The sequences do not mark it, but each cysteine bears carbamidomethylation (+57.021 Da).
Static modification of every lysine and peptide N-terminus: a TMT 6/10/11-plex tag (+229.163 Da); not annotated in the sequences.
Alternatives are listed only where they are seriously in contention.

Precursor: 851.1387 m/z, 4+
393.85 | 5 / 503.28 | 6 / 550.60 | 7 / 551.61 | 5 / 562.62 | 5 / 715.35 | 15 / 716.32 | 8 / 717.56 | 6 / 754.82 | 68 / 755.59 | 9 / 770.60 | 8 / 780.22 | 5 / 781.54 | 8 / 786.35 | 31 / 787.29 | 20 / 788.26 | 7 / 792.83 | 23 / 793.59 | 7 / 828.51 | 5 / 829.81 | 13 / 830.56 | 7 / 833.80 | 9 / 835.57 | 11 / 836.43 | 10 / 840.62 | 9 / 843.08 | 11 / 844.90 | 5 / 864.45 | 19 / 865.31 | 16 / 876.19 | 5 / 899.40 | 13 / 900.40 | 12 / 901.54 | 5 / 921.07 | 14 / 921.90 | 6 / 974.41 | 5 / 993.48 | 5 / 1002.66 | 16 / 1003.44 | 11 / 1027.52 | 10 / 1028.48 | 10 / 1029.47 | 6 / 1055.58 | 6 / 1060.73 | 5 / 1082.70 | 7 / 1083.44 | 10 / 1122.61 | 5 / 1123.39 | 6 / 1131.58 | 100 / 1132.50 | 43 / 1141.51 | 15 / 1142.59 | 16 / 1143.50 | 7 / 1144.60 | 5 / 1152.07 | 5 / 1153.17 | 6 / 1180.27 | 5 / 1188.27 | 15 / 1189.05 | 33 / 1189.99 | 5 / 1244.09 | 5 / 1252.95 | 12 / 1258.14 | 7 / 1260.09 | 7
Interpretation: EGSPDALQNPCYIGTHGCDTN[Deamidated]AACRPGPR (prob. 40%)
Measured neutral mass: 3400.526 Da
Labelled peaks:
864.45: y16(2+)
921.07: y17(2+)
1002.66: y18(2+)
754.82: y20(3+)
1188.27: y21(2+)
503.28: b3
715.35: b5
786.35: b6
899.40: b7
1027.52: b8
1141.51: b9
1083.44: y10-NH3
1142.59: b19-H2O(2+)
716.32: b5 13C
787.29: b6 13C

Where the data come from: The sample material stems from Homo sapiens. The protein sample was treated with trypsin for digestion. Mass spectrometer: Orbitrap Fusion. Fragmentation method: CID. Low-resolution MS/MS; allow 0.5 m/z on fragment masses.